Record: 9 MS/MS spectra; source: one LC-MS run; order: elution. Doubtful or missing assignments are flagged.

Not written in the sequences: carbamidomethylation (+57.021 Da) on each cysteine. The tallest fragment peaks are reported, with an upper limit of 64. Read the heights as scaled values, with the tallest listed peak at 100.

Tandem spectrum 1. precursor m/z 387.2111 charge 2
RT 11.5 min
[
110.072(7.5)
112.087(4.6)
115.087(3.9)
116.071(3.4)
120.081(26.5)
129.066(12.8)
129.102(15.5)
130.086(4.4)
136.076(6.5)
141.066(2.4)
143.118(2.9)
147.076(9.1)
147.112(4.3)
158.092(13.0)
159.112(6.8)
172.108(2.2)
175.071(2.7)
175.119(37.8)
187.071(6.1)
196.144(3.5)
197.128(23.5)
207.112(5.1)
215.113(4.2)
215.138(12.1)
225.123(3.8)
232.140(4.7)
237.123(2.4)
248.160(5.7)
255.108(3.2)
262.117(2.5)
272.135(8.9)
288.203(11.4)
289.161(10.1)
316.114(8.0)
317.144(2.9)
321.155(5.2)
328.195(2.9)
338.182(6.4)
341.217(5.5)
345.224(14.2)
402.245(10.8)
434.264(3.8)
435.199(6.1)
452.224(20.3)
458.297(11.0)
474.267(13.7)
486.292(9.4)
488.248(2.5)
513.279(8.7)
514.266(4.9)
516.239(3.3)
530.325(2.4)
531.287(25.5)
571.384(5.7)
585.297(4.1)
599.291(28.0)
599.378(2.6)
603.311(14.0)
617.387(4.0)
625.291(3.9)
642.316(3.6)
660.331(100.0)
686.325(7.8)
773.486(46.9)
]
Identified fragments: 112.087: Imm-R-NH3; 143.118: a2; 158.092: y1-NH3; 175.119: y1; 215.113: y2-NH3; 232.140: y2; 316.114: internal GEE; 328.195: y3-NH3; 345.224: y3; 474.267: y4; 585.297: y5-H2O; 603.311: y5; 642.316: y6-H2O; 660.331: y6
Possible sequences: {"IGEEIGR": 0.95}

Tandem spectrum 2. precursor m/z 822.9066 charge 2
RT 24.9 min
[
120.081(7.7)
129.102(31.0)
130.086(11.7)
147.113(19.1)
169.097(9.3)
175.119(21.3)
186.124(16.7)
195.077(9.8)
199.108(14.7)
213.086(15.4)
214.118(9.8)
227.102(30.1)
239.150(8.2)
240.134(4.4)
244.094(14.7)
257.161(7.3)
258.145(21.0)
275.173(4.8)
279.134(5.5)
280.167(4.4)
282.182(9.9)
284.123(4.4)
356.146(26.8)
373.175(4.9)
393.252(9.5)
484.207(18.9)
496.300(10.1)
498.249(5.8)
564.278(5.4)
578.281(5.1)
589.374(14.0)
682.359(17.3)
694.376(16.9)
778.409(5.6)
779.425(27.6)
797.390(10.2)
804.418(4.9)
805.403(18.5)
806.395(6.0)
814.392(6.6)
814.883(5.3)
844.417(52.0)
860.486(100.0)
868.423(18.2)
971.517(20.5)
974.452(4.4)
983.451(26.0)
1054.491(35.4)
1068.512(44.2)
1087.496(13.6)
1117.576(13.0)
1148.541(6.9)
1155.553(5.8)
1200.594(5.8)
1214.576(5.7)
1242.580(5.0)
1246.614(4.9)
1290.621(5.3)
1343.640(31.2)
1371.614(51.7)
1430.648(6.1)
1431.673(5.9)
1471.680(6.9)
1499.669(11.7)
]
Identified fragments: 120.081: Imm-F; 129.102: y1-H2O; 130.086: y1-NH3; 147.113: y1; 213.086: b2-H2O; 284.123: b3-H2O; 356.146: internal PEE; 393.252: y3; 484.207: internal PEEQ; 589.374: y5; 814.392: prec-NH3^2+; 860.486: y8; 971.517: y9-NH3; 1117.576: y10; 1246.614: y11
Possible sequences: {"ETAPEEQPSSPVFVK": 0.90}
Protein's organism: Apis mellifera

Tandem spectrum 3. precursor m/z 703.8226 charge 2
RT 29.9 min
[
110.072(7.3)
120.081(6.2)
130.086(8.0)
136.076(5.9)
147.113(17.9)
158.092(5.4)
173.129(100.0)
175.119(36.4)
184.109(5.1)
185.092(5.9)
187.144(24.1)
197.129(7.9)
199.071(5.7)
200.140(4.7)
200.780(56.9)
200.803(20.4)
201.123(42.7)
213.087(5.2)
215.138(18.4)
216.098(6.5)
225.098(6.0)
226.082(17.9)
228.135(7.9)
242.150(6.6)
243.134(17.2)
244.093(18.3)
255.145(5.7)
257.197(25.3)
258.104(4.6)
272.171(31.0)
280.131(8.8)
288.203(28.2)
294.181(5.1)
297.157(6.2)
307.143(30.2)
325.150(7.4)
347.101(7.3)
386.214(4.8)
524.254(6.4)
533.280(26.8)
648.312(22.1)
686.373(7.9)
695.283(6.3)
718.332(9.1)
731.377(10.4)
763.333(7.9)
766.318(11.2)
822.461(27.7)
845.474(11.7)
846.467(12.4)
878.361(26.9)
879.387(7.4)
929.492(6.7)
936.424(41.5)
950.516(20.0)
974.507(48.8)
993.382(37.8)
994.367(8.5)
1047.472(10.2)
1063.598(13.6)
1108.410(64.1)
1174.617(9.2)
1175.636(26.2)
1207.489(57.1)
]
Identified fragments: 130.086: y1-NH3; 147.113: y1; 216.098: a2; 226.082: b2-H2O; 244.093: b2; 307.143: y2; 325.150: b3-H2O; 695.283: y5; 766.318: y6; 936.424: y8
Possible sequences: {"ENVQGLACDICK": 0.85, "none of these": 0.15}
Protein's organism: Apis mellifera
Probable second peptide in the scan: SIVDDDDDFNPR/2 at m/z 704.31, with 175.119: y1; 201.123: b2; 272.171: y2; 386.214: y3; 533.280: y4; 648.312: y5; 763.333: y6; 878.361: y7; 993.382: y8; 1108.410: y9; 1207.489: y10

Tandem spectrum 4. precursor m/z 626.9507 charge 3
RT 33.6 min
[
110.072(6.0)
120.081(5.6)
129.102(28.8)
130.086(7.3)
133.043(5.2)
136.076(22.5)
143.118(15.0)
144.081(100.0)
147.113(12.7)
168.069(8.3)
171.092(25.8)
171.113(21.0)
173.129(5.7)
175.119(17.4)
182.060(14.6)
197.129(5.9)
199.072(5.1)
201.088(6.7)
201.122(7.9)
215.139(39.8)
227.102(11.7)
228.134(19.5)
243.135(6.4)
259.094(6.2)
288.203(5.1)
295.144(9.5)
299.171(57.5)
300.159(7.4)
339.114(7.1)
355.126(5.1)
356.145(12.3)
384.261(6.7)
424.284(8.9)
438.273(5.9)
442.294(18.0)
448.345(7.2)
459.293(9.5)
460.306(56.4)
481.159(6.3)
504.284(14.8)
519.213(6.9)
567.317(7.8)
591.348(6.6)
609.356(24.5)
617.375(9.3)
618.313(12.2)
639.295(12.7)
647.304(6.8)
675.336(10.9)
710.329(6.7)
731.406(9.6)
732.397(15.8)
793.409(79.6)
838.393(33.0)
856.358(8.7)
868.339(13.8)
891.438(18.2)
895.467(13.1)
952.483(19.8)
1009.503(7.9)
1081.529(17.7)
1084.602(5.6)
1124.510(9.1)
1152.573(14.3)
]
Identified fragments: 110.072: Imm-H; 133.043: Imm-C(cam); 136.076: Imm-Y; 175.119: y1; 732.397: y6; 895.467: y7
Possible sequences: {"SNCLDDAAHYSEIIDR": 0.50, "LGLGFDDDDTPNVEDEK": 0.10, "none of these": 0.40}
Different peptides fit this precursor.

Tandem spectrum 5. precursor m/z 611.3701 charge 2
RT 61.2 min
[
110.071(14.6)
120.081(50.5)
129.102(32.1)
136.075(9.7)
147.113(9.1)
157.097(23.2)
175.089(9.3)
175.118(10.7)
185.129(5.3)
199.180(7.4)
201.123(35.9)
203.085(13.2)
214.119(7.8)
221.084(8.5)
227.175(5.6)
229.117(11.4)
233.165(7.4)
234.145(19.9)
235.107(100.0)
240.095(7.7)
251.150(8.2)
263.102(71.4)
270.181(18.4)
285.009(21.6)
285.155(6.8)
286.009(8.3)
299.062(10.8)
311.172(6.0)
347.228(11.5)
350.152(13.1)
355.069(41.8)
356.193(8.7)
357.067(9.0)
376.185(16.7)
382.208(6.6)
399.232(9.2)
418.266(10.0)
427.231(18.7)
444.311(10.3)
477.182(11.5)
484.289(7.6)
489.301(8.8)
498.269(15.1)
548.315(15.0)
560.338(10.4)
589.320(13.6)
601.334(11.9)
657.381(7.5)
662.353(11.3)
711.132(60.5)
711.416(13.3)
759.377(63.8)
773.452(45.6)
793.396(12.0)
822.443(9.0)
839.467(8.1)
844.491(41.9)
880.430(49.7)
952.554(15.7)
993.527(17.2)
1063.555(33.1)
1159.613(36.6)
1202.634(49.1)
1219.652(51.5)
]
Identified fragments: none
Possible sequences: no reliable match

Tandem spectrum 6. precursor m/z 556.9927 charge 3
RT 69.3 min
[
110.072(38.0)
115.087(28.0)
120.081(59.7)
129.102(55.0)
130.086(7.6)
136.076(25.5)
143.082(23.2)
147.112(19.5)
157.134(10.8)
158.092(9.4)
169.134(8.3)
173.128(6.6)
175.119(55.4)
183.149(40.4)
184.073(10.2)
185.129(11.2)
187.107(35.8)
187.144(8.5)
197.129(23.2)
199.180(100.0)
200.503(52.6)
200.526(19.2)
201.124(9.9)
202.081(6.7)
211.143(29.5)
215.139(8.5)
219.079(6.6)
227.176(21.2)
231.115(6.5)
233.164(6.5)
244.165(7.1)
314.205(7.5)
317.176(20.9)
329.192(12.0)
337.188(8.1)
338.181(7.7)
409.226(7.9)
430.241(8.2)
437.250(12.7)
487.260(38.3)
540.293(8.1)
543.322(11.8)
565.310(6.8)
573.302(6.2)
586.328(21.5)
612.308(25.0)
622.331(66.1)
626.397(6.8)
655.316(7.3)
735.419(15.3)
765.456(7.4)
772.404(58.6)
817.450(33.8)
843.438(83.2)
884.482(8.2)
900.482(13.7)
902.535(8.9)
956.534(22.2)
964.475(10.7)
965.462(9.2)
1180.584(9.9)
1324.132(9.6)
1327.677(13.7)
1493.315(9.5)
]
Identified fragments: 120.081: Imm-F; 157.134: a2; 158.092: y1-NH3; 175.119: y1; 185.129: b2; 329.192: y3; 430.241: y4; 543.322: y5; 900.482: y8
Possible sequences: {"ALPLVFKEEVITPGR": 0.65, "none of these": 0.35}

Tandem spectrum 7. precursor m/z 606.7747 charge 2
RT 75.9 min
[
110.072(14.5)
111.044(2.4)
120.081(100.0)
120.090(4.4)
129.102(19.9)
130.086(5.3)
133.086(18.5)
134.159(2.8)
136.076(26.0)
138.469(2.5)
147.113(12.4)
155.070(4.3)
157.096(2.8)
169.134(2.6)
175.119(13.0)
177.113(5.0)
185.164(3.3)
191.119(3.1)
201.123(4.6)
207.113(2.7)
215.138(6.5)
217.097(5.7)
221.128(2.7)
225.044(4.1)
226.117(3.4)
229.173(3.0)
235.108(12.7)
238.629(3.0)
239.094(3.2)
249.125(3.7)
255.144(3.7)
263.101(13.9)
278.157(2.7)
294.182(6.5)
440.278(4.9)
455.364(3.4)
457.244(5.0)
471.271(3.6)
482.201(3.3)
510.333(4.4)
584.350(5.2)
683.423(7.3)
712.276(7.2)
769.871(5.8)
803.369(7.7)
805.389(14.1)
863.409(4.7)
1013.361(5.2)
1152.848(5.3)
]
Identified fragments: 120.081: Imm-F; 129.102: y1-H2O; 130.086: y1-NH3; 136.076: Imm-Y; 147.113: y1; 221.128: internal FT-CO; 235.108: a2; 249.125: internal FT; 263.101: b2; 294.182: y2; 457.244: y3; 803.369: y6
Possible sequences: {"FDFTMNYFK": 0.80, "none of these": 0.20}

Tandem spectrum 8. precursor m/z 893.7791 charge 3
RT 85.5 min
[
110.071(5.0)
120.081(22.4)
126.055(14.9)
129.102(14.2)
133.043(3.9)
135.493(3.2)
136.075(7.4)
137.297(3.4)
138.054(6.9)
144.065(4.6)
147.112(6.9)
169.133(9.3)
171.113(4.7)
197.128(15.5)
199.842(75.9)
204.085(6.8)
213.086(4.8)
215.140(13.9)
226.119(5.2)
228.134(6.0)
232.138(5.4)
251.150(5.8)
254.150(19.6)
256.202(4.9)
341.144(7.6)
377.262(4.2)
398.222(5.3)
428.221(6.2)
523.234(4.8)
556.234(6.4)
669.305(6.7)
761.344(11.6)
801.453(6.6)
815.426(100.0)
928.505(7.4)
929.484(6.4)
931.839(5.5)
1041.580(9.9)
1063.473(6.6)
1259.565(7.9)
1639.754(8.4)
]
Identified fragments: none
Possible sequences: not identified

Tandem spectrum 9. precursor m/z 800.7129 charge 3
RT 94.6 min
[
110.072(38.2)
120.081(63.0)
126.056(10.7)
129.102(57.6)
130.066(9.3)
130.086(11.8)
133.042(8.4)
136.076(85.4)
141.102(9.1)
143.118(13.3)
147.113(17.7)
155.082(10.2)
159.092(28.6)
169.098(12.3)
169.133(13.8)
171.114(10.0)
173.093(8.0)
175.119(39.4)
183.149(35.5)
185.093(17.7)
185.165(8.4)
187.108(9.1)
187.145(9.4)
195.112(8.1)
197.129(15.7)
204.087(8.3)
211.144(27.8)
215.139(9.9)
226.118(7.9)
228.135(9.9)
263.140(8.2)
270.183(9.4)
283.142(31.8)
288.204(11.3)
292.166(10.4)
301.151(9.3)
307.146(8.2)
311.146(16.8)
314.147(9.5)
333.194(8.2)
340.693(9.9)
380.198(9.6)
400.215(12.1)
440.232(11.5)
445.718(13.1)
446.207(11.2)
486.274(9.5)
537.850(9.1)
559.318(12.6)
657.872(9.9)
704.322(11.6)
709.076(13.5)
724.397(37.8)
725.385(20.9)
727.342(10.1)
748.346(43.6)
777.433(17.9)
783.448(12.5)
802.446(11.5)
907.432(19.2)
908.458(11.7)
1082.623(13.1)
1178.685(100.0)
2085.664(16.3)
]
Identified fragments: none
Possible sequences: unidentified

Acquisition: Origin (species): Apis mellifera. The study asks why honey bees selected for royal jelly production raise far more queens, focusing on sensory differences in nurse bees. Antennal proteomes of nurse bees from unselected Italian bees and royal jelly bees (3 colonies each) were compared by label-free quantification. Nurse bee antennae homogenized in liquid nitrogen, urea/thiourea/CHAPS lysis, trypsin digestion, high pH reversed-phase fractionation into 7 fractions; nano-LC-MS/MS on Q Exactive HF with EASY-nLC 1200; label-free quantification in PEAKS. Protease: trypsin.